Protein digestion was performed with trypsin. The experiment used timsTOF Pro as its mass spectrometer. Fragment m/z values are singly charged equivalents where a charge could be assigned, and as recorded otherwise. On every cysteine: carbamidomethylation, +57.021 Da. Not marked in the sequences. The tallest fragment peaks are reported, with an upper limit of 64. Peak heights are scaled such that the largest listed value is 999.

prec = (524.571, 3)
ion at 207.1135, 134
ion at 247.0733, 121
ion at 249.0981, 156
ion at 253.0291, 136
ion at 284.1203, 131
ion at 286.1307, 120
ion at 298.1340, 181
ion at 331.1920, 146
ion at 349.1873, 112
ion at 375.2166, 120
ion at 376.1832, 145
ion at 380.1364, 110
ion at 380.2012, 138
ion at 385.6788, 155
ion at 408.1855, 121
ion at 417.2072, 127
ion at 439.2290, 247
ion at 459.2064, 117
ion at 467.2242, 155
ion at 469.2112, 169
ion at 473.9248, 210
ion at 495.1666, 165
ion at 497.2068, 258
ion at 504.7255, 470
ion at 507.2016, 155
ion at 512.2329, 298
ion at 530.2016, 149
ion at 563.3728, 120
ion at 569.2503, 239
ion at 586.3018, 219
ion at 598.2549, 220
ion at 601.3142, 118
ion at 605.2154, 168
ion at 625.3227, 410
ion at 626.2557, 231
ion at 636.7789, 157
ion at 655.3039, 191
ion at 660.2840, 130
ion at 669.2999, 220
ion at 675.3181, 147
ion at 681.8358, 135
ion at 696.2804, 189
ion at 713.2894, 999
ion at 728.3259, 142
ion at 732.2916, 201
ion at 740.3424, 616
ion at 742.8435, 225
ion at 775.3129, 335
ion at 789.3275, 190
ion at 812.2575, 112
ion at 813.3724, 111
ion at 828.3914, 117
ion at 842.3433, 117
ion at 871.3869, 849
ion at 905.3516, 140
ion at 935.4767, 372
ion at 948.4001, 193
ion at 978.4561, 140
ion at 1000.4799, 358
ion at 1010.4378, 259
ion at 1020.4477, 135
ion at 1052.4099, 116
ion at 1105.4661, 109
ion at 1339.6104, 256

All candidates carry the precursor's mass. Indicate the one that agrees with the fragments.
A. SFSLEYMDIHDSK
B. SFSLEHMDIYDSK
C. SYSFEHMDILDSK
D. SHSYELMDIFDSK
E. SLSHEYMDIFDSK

Result: B, SFSLEHMDIYDSK.

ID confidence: firm
Fragment matches:
* 207.1135 = a2
* 417.2072 = b4-H2O
* 467.2242 = internal SLEH
* 504.7255 = y8^2
* 512.2329 = y4
* 569.2503 = y9^2
* 625.3227 = y5
* 669.2999 = y11^2
* 713.2894 = b12^2
* 740.3424 = y6
* 742.8435 = y12^2
* 871.3869 = y7